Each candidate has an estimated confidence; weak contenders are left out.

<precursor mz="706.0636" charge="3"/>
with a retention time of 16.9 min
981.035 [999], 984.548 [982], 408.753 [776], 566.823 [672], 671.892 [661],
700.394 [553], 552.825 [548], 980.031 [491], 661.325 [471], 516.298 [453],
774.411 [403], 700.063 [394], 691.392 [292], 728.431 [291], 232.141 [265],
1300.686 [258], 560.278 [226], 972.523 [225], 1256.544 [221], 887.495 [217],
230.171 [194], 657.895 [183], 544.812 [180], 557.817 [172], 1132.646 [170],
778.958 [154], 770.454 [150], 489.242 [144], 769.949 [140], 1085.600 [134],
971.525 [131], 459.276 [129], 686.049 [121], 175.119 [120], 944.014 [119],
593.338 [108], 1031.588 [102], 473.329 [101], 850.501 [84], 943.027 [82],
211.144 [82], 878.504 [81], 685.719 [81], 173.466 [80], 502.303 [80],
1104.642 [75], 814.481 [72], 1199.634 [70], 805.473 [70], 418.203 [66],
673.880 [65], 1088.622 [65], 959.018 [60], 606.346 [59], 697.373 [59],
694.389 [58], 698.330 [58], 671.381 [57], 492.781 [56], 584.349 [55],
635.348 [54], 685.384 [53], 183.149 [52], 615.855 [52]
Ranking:
  (tmt)-NK(tmt)DTNTPLLTAAGEGR	99%
PTMs: a TMT 6/10/11-plex tag on the N-terminus and a TMT 6/10/11-plex tag on K2 | Theoretical neutral mass: 2115.1690 Da | Matched intensity: 66% | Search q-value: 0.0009 | Organism: Chlamydomonas reinhardtii | Order taken from the database: N1-D3
Interpreted peaks:
y1 +R: 175.119
y2 +G: 232.141
y4 +GE: 418.203
y5 +A: 489.242
y6 +A: 560.278
y7 +T: 661.325
y8 +L: 774.411
y9 +L: 887.495
y10 +P: 984.548
y10²⁺: 492.781
y11 +T: 1085.600
y12 +N: 1199.634
y13 +T: 1300.686
b3²⁺ +(tmt)-NK(tmt)D: 408.753
b4²⁺ +T: 459.276
b5 +N: 1031.588
b5²⁺: 516.298
b6 +T: 1132.646
b6²⁺: 566.823
b8²⁺ +PL: 671.892
b9²⁺ +L: 728.431
b10²⁺ +T: 778.958
b11²⁺ +A: 814.481
b13²⁺ +AG: 878.504
b14²⁺ +E: 943.027
b6-H2O²⁺: 557.817
b7-H2O²⁺: 606.346
b10-H2O²⁺: 769.949
b11-H2O²⁺: 805.473
a6: 1104.642
p-H2O³⁺: 700.063
p-NH3³⁺: 700.394
internal PL-CO: 183.149
internal PL: 211.144
whole tag: 230.171
b10-H2O²⁺ isotope: 770.454

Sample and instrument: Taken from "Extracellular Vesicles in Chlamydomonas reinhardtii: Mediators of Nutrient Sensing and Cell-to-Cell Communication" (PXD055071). The sample material stems from Chlamydomonas reinhardtii. Recorded for this sample: material: extracellular vesicles from culture medium. The digesting enzyme was trypsin. For these measurements the instrument was Orbitrap Fusion and fragmentation was done by HCD.